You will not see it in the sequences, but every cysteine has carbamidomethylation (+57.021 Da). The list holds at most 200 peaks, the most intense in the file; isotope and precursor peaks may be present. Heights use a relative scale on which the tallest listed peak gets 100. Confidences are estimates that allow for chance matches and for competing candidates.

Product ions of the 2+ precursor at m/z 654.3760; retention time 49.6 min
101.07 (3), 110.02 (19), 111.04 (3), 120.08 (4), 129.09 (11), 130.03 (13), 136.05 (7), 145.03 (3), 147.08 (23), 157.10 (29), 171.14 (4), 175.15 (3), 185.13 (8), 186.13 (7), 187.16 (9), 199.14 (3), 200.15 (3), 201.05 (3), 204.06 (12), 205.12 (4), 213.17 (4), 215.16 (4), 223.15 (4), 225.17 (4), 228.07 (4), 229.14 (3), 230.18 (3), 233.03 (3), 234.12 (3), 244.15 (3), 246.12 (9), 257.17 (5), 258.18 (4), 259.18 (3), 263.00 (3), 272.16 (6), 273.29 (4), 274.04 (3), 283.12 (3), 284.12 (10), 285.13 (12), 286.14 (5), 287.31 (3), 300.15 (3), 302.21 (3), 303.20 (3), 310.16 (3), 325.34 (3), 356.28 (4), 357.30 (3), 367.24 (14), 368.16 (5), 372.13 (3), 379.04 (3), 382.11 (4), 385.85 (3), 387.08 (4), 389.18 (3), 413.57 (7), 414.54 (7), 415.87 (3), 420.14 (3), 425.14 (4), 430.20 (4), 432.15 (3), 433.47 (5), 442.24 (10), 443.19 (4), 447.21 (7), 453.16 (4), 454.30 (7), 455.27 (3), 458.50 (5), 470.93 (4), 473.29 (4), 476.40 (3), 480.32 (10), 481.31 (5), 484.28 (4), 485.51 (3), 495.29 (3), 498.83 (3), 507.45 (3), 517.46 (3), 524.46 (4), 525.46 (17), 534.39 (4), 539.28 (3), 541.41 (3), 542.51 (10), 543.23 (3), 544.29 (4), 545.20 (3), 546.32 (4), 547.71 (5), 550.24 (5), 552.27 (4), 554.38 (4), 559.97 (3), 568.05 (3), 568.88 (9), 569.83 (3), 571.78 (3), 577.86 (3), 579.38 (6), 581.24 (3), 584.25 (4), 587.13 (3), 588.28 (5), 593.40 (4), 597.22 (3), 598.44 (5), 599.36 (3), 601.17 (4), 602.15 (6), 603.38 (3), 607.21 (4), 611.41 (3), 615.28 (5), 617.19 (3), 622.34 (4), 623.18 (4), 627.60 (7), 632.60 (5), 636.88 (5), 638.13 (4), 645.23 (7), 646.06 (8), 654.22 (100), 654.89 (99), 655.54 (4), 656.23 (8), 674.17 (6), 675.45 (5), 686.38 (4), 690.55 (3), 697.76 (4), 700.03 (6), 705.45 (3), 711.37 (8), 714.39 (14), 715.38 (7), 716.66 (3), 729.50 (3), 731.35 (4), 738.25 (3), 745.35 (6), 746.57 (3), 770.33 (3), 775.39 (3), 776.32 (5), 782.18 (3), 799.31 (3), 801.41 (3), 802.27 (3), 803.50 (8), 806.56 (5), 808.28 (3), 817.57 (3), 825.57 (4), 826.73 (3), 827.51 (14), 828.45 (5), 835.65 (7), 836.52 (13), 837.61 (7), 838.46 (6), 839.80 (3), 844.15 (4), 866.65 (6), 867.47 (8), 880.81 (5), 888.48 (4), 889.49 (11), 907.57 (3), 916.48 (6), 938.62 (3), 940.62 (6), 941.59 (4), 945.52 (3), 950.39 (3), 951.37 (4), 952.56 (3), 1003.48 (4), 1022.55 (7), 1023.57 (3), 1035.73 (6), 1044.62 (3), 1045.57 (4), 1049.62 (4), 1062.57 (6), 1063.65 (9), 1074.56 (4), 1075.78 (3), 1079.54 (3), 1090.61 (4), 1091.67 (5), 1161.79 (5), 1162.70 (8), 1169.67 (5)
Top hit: GAVKASTGGHPVVK - 60%
Neutral mass: 1306.737 Da
Peak assignments: 101.07 a2, 110.02 Imm-H, 129.09 b2, 147.08 y1, 228.07 b3, 246.12 y2, 356.28 b4, 442.24 y4, 443.19 y4 iso1, 579.38 y5, 615.28 b7, 729.50 b9, 1062.57 b12

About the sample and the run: Organism(s): Homo sapiens. Proteins were cut into peptides with trypsin. Data were collected with HCD fragmentation on Orbitrap Eclipse. The fragment scans are low resolution (about ±0.5 m/z).